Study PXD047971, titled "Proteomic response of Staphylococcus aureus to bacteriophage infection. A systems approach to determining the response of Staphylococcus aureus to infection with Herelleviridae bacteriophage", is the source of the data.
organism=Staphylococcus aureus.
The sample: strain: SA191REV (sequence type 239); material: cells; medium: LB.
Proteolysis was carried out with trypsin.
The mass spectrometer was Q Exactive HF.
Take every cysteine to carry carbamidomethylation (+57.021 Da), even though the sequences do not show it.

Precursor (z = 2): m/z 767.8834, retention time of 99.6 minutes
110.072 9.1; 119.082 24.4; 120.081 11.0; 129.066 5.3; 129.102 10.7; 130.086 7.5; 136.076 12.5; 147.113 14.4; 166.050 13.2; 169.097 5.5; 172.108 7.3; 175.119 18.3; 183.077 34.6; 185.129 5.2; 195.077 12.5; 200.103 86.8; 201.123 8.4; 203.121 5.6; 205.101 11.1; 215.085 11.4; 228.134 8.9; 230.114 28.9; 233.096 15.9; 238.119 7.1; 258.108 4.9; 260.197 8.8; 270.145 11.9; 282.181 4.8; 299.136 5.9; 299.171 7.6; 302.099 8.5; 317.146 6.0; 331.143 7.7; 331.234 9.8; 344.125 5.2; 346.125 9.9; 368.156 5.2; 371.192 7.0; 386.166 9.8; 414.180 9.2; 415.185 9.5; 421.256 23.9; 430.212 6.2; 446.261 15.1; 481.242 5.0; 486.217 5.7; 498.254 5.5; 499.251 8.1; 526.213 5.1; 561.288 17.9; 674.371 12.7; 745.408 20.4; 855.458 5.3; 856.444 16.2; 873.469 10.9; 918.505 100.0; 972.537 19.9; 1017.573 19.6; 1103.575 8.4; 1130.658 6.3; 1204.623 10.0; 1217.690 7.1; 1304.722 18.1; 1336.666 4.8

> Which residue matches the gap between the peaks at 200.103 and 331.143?
Gap: 131.040 | Match: methionine (M) | Residue mass: 131.040

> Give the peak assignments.
147.113 -> y1 +K; 260.197 -> y2 +L; 331.234 -> y3 +A; 446.261 -> y4 +D; 561.288 -> y5 +N(deam); 674.371 -> y6 +I; 745.408 -> y7 +A; 873.469 -> y8 +Q; 972.537 -> y9 +V; 1103.575 -> y10 +M; 1204.623 -> y11 +T; 200.103 -> b2 +AQ; 331.143 -> b3 +M; 129.102 -> y1-H2O; 130.086 -> y1-NH3; 855.458 -> y8-H2O; 856.444 -> y8-NH3; 183.077 -> b2-NH3; 414.180 -> b4-H2O; 172.108 -> a2; 299.171 -> internal VQA; 302.099 -> internal N(deam)DA; 415.185 -> internal AIN(deam)D; 430.212 -> internal MVQA

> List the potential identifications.
AQMTMVQAIN(deam)DALK
Reliability: 0.99

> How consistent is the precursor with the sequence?
Expected m/z 767.8838; deviation -0.6 ppm.

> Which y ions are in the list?
y1, y2, y3, y4, y5, y6, y7, y8, y9, y10 and y11.

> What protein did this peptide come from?
Pyruvate dehydrogenase E1 component subunit beta (pdhB, P0A0A3), residues 2 to 15; the same sequence is also encoded elsewhere (other genes: 3).

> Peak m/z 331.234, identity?
That's y3 at m/z 331.234, in other words the last 3 residues (ALK), charge 1+.